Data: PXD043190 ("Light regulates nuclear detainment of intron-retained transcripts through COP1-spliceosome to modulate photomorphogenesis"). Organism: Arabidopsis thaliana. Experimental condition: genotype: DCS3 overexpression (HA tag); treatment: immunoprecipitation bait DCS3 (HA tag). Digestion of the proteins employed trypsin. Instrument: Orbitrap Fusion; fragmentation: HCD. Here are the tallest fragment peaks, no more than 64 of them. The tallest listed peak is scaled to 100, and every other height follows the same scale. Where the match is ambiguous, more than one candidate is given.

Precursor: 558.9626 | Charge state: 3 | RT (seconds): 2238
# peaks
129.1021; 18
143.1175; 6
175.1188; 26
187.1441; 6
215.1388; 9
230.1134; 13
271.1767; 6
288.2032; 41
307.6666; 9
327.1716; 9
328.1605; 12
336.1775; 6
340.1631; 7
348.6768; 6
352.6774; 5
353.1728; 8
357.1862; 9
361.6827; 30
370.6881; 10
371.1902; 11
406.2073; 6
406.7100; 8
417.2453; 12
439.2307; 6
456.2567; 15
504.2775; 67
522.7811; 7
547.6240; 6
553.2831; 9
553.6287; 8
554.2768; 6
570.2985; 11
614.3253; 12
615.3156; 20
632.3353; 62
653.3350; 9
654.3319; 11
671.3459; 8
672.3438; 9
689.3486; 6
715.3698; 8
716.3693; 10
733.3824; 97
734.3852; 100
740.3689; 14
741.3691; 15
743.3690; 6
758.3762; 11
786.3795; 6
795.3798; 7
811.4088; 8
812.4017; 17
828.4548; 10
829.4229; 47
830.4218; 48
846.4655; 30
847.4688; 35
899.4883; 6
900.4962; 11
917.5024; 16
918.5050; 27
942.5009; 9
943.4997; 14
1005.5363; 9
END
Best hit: KNNVNTSALTQSEIR (very high, 99%)
Precursor mass error: -2.2 ppm | Cleavages seen: 12 of 14 | Measured neutral mass: 1673.866 Da | Order not shown by the fragments: K1-N3
Peak labels: 175.1188 is y1; 288.2032 is y2; 417.2453 is y3; 504.2775 is y4; 632.3353 is y5; 733.3824 is y6; 846.4655 is y7; 917.5024 is y8; 357.1862 is b3; 456.2567 is b4; 570.2985 is b5; 671.3459 is b6; 336.1775 is b6++; 758.3762 is b7; 829.4229 is b8; 942.5009 is b9; 271.1767 is y2-NH3; 614.3253 is y5-H2O; 615.3156 is y5-NH3; 307.6666 is y5-H2O++; 715.3698 is y6-H2O; 828.4548 is y7-H2O; 899.4883 is y8-H2O; 340.1631 is b3-NH3; 439.2307 is b4-NH3; 653.3350 is b6-H2O; 327.1716 is b6-H2O++; 740.3689 is b7-H2O; 370.6881 is b7-H2O++; 811.4088 is b8-H2O; 406.2073 is b8-H2O++; 553.2831 is precursor-NH3+++; 187.1441 is internal-LT-CO; 215.1388 is internal-LT; 230.1134 is internal-TQ; 328.1605 is internal-NNV; 830.4218 is b8 M+1